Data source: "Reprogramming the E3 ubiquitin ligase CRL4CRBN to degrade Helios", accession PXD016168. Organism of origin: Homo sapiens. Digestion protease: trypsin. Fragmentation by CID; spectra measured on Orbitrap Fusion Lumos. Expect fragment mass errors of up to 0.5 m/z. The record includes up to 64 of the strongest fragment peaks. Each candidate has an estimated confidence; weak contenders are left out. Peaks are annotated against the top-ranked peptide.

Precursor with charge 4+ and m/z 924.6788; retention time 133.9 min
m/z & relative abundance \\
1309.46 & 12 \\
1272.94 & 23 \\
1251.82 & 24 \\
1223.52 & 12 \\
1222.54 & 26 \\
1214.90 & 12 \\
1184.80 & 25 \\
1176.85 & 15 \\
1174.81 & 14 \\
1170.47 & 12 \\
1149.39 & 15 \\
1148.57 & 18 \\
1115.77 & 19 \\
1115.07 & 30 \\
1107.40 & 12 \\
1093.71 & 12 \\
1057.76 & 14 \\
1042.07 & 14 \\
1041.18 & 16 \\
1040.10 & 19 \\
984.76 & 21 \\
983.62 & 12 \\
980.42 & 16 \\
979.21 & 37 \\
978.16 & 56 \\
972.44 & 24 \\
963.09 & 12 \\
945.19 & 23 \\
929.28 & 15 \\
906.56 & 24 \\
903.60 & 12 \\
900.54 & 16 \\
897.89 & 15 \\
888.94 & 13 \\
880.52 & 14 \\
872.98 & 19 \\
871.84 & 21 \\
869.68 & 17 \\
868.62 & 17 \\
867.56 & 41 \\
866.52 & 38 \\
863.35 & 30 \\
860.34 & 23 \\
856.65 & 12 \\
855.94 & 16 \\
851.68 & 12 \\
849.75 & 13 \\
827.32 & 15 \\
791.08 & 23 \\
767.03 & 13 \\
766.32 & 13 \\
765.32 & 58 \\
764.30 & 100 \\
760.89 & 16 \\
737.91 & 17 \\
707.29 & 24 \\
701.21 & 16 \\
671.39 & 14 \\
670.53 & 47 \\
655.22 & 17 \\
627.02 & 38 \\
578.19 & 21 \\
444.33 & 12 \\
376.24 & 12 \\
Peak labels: 444.33 is b2, 578.19 is y4, 670.53 is b4, 671.39 is b4 isotope, 707.29 is y5, 764.30 is y6, 765.32 is y6 isotope, 863.35 is y7, 866.52 is b6, 929.28 is b15 2+, 1148.57 is y10, 1149.39 is y10 isotope, 1251.82 is b10
Interpretation: [+229.1629]-TLPEPVGTQVSM[+15.9949]EEIQNESAC[+57.0215]GLDVGEC[+57.0215]ENR with an M+2 precursor
Reliability: 0.75
Lower-ranked matches: [+229.1629]-TLPEPVGTQVSM[+15.9949]EEIQN[+0.9840]ESAC[+57.0215]GLDVGEC[+57.0215]ENR with an M+1 precursor (confidence 0.05); [+229.1629]-TLPEPVGTQ[+0.9840]VSM[+15.9949]EEIQNESAC[+57.0215]GLDVGEC[+57.0215]ENR with an M+1 precursor (confidence 0.05)
Source protein: Cip1-interacting zinc finger protein (CIZ1, Q9ULV3)
Protein positions: 504-534
Species: Homo sapiens